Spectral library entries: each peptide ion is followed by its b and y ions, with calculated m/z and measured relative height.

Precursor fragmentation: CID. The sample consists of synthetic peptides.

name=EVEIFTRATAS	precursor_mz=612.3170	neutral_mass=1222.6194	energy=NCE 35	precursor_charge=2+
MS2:
559.796=100% b10^2
753.389=88% y7
1047.547=62% b9
524.277=52% b9^2
946.499=30% b8
505.273=28% y5
606.321=28% y6
995.516=26% y9
866.473=24% y8
875.462=22% b7
471.245=20% b4
358.161=16% b3
349.172=12% y4
473.753=12% b8^2
498.261=10% y9^2
719.361=10% b6
278.135=8% y3
547.796=8% y10^2
229.118=6% b2
177.087=4% y2
438.235=4% b7^2
1118.584=4% b10
433.740=2% y8^2

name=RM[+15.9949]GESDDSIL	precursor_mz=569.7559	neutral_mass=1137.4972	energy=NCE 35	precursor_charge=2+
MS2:
504.209=100% b9^2
490.208=62% b4
894.326=22% b8
1007.410=13% b9
447.245=8% y4
245.186=4% y2
692.267=3% b6
807.294=3% b7

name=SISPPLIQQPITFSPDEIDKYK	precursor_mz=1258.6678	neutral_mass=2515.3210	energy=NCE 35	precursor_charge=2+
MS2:
1115.094=100% y19^2
1158.610=34% y20^2
1552.789=28% y13
1094.536=12% y9
1342.652=9% y11
1007.504=8% y8
964.546=6% b9
795.425=5% y6
1808.906=5% y15
1241.605=4% y10
1921.991=4% y16
708.429=3% b7
1066.567=3% y18^2
1422.799=3% b13
438.271=2% y3
836.488=2% b8
961.499=2% y16^2
1174.683=2% b11
1185.615=2% b21^2
1509.831=2% b14
1680.848=2% y14
1721.911=2% b16
553.298=1% y4
595.345=1% b6
666.382=1% y5
1215.152=1% y21^2